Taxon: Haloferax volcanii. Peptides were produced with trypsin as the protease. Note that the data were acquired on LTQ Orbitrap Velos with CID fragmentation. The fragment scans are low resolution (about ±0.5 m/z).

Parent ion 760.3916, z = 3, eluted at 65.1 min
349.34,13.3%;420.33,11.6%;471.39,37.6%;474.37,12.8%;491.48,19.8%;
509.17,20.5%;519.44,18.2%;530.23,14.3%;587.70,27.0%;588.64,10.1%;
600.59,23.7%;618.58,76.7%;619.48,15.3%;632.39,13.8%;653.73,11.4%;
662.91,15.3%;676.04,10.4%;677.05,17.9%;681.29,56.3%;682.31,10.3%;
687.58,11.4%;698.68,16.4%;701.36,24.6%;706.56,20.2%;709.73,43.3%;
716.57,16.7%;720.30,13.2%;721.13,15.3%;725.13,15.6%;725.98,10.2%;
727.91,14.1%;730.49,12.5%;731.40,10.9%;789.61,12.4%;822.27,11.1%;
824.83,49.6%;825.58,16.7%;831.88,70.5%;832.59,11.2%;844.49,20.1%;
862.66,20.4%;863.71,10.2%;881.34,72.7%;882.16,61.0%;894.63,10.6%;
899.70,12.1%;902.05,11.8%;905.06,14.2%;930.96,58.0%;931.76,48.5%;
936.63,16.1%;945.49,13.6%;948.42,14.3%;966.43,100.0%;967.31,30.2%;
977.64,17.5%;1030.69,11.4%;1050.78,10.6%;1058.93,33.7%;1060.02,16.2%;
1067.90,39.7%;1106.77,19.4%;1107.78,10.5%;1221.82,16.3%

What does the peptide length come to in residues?
Peptide length = 20 residues.

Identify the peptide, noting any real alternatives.
YGQAVIAKKVDEDEDFPLNK (confidence 99%)

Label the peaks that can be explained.
966.43 y17++, 618.58 y5, 881.34 y15++, 831.88 b15++, 930.96 y16++, 824.83 y14++, 709.73 b13++, 471.39 y4, 1058.93 y19++ or b10, 587.70 b11++, 600.59 y5-H2O, 862.66 y7, 1106.77 y9, 519.44 b5, 977.64 y8, 1221.82 y10, 725.13 y12++, 619.48 y5 13C, 530.23 b10++, 905.06 b16++, 632.39 b6, 349.34 b3, 420.33 b4, 1107.78 y9 13C, 863.71 y7 13C